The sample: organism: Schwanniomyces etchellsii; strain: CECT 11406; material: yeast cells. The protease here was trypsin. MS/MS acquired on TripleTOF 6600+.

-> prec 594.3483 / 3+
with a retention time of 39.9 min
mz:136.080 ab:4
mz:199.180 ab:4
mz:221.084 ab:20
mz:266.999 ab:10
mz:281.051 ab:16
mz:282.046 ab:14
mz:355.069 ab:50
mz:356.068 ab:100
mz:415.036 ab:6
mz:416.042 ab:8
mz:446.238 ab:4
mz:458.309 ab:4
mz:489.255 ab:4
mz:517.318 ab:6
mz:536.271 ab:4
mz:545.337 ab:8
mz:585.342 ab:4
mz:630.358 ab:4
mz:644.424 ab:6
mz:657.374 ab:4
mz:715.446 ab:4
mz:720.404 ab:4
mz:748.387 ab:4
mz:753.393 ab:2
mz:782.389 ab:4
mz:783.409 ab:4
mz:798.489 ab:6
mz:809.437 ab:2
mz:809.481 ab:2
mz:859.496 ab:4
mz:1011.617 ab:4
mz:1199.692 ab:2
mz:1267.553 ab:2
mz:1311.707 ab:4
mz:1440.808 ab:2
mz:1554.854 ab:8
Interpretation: ILPPGLSMLGSAVSVAIR
Match probability: 90%
Modified residues: none
Calculated monoisotopic mass: 1780.0281 Da
Explained intensity: 11%
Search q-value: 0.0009
Stretches of unproven order: P3-L9, G10-S11, A12-V13, V15-R18
Annotation: 199.180 is a2; 458.309 is y4; 545.337 is y5; 715.446 is y7; 720.404 is y15-H2O^2+; 859.496 is y9; 1440.808 is y15-NH3; 1554.854 is y16